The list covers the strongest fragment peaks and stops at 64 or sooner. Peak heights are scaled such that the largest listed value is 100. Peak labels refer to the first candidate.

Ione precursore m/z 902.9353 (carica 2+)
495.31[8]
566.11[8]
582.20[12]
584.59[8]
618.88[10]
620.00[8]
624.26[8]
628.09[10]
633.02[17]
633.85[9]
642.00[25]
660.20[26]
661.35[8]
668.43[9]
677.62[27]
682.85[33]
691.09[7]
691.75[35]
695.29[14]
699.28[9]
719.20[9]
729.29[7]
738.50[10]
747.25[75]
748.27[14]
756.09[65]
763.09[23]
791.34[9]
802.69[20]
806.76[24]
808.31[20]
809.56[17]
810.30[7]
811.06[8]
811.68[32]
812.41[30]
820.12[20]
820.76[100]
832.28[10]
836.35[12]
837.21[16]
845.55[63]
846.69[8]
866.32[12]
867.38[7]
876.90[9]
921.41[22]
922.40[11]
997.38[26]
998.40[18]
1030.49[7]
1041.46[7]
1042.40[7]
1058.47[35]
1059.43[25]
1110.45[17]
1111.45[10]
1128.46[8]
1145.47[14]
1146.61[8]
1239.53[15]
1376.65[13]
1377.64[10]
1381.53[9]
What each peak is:
566.11  b(5)
660.20  y(5)
661.35  y(5) 13C
691.75  b(12)^2
695.29  b(6)
729.29  y(6)-H2O
747.25  y(6)
748.27  y(6) 13C
756.09  b(13)^2
791.34  b(7)-NH3
808.31  b(7)
810.30  y(13)^2
845.55  y(14)^2
866.32  y(7)-H2O
867.38  y(7)-H2O 13C
921.41  b(8)
922.40  b(8) 13C
997.38  y(8)
998.40  y(8) 13C
1030.49  a(9)
1041.46  b(9)-NH3
1058.47  b(9)
1059.43  b(9) 13C
1110.45  y(9)
1111.45  y(9) 13C
1128.46  b(10)-NH3
1145.47  b(10)
1146.61  b(10) 13C
1239.53  y(10)
1376.65  y(11)
1377.64  y(11) 13C
1381.53  b(12)
Potential peptides:
* DAKNHEILHSHVEEF: 0.99
PTMs: none
Elemental formula: C79H117N23O26
Theoretical neutral mass: 1803.8540 Da
Precursor mass error: +1.1 ppm
Backbone bonds with an ion: 11 of 14
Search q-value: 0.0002
Precursor neutral mass: 1803.856 Da
Order taken from the database: K3-N4, H11-V12, E14-F15

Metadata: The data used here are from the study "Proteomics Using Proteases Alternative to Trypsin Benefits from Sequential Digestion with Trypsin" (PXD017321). Taxonomy: Schizosaccharomyces pombe OY26. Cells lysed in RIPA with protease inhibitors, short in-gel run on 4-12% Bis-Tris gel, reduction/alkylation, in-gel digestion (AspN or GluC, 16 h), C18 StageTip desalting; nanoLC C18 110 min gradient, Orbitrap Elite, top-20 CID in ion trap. Sample conditions: strain: oy26; material: whole cell lysate; extract: in-gel digest with AspN. The digestion used Asp-N. MS2 spectra: CID, acquired on LTQ Orbitrap Elite. Expect fragment mass errors of up to 0.5 m/z.